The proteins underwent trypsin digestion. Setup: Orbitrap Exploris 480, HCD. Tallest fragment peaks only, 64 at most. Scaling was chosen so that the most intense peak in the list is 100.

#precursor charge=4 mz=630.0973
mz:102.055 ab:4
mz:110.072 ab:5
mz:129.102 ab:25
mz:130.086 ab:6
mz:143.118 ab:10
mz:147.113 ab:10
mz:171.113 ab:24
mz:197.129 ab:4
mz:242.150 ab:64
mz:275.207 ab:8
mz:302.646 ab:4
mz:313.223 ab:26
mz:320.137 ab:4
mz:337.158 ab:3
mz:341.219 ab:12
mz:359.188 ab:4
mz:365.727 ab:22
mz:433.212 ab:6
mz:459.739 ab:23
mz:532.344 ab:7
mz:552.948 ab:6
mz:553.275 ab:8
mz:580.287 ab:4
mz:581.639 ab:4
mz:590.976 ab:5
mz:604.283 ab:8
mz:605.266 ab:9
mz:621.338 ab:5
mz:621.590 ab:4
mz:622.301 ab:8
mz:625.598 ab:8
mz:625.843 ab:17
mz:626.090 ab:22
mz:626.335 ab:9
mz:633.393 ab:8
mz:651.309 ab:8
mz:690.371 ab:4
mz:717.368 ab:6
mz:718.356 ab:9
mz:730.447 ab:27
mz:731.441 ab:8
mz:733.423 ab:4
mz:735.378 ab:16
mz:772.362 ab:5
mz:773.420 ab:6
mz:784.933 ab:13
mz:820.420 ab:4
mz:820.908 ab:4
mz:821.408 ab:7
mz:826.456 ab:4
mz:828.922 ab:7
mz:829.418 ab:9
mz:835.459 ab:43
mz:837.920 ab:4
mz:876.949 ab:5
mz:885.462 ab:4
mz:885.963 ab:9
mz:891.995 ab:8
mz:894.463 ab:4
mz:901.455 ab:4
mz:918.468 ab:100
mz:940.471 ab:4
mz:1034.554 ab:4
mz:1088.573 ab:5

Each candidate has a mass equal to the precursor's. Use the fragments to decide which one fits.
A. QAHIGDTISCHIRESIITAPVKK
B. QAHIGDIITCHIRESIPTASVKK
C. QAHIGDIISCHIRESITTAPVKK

The answer is QAHIGDIITCHIRESIPTASVKK, option B. b and y ions that find a matching peak: 6 for A, 17 for B and 9 for C.

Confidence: 99%
Matched peaks:
- y1, 147.113
- y2, 275.207
- y5, 532.344
- y6, 633.393
- y7, 730.447
- y7²⁺, 365.727
- y13²⁺, 733.423
- y14²⁺, 784.933
- y15²⁺, 835.459
- y16²⁺, 891.995
- y19²⁺, 1034.554
- y21³⁺, 773.420
- b3, 337.158
- b6, 622.301
- b7, 735.378
- b15²⁺, 837.920
- b16²⁺, 894.463
- y1-H2O, 129.102
- y1-NH3, 130.086
- y15-H2O²⁺, 826.456
- b3-NH3, 320.137
- b4-NH3, 433.212
- b6-H2O, 604.283
- b6-NH3, 605.266
- b6-H2O²⁺, 302.646
- b7-H2O, 717.368
- b7-NH3, 718.356
- b7-H2O²⁺, 359.188
- b15-H2O²⁺, 828.922
- b15-NH3²⁺, 829.418
- b16-H2O²⁺, 885.462
- b16-NH3²⁺, 885.963
- parent-H2O⁴⁺, 625.598
- parent-NH3⁴⁺, 625.843
- int IG-CO, 143.118
- int IG, 171.113
- imm. E, 102.055
- imm. H, 110.072
- parent-NH3⁴⁺+i, 626.090
- parent-NH3⁴⁺+2i, 626.335